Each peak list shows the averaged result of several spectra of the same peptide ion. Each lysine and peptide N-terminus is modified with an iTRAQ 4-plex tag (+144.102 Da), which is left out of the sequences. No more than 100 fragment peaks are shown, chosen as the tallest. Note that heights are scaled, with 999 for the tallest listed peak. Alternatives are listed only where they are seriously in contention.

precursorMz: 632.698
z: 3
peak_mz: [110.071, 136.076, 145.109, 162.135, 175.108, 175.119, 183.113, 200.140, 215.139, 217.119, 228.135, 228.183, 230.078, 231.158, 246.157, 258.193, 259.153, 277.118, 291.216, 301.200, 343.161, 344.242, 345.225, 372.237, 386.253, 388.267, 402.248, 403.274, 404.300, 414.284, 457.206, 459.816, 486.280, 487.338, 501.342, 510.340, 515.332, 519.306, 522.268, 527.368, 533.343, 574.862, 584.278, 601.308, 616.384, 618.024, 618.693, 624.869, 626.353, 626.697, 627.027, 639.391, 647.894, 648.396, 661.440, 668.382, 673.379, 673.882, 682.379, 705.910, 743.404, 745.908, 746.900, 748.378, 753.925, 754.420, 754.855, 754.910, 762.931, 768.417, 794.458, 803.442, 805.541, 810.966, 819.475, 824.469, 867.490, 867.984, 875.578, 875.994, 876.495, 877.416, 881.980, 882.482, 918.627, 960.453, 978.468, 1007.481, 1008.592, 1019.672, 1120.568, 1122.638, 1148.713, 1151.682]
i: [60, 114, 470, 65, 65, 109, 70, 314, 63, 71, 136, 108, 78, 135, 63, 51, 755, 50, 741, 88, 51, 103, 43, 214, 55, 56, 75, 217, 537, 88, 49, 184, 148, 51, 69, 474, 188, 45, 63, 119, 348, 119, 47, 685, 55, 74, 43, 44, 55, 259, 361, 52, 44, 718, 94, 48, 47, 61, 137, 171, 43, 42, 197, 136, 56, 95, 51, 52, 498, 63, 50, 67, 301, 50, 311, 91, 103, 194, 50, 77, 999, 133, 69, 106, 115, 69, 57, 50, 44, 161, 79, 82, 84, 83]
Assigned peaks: y1 = 291.216, y2 = 404.300, y3 = 533.343, y4 = 805.541, y4++ = 403.274, y5 = 918.627, y5++ = 459.816, y6 = 1019.672, y6++ = 510.340, y7 = 1148.713, y7++ = 574.862, y8++ = 648.396, y9++ = 705.910, y10++ = 762.931, y11++ = 819.475, b1 = 259.153, b2 = 372.237, b3 = 486.280, b4 = 601.308, b5 = 748.378, b6 = 877.416, b7 = 978.468, b9++ = 682.379, b10++ = 746.900, b11++ = 803.442, y3-H2O = 515.332, y8-H2O++ = 639.391, y10-H2O++ = 753.925, y10-NH3++ = 754.420, y11-NH3++ = 810.966, b4-NH3 = 584.278, b7-H2O = 960.453, b9-H2O++ = 673.379, a1 = 231.158, a2 = 344.242, parent-H2O+++ = 626.697, parent-NH3+++ = 627.027, internal-IN-CO = 200.140, internal-TL = 215.139, internal-IN = 228.135, internal-ND = 230.078, internal-FE = 277.118, internal-IND = 343.161, internal-KE = 402.248, internal-TLK = 487.338, internal-ETLK = 616.384, tag ion = 145.109, b9-H2O++ iso1 = 673.882, y10-NH3++ iso1 = 754.910
Sequence: NINDFETLKELK (0.99)
Chemical formula: C77[13C]9H142N19[15N]3O25
Monoisotopic mass: 1895.0729 Da
Share of listed intensity explained: 72%
Protein: Acidic leucine-rich nuclear phosphoprotein 32-related protein (PF14_0257, Q8ILI6)
Protein positions: 119-130
Species: Plasmodium falciparum
Order taken from the database: none

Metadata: Taxon: Plasmodium falciparum. Fragment ions were generated by HCD.